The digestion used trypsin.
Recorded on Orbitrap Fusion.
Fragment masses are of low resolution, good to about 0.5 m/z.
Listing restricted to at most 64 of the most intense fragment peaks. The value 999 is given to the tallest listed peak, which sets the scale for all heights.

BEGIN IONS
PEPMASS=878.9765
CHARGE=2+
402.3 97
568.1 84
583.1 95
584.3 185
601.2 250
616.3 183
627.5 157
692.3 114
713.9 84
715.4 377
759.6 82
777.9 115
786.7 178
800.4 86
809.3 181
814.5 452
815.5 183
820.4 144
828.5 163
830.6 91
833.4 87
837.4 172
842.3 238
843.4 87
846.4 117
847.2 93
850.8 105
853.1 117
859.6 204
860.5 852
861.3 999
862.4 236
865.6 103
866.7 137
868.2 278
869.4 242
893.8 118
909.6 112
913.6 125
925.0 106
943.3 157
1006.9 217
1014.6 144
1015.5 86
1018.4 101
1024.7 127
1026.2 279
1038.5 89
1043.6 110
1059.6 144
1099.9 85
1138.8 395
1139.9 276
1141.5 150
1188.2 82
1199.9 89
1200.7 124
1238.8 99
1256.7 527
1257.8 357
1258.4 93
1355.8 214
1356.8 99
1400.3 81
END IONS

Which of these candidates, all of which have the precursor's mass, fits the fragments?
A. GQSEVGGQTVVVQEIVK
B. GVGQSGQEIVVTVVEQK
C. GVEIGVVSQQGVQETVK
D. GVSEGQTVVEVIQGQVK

A: GQSEVGGQTVVVQEIVK. Per candidate, the matched b and y ions number 13 for A, 2 for B, 2 for C and 2 for D.

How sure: secure, 99%
Fragment matches: y5 616.3, y6 715.4, y7 814.5, y7 isotope 815.5, y8 913.6, y9 1014.6, y9 isotope 1015.5, b12 1141.5, y12 1256.7, y12 isotope 1257.8, y13 1355.8, y13 isotope 1356.8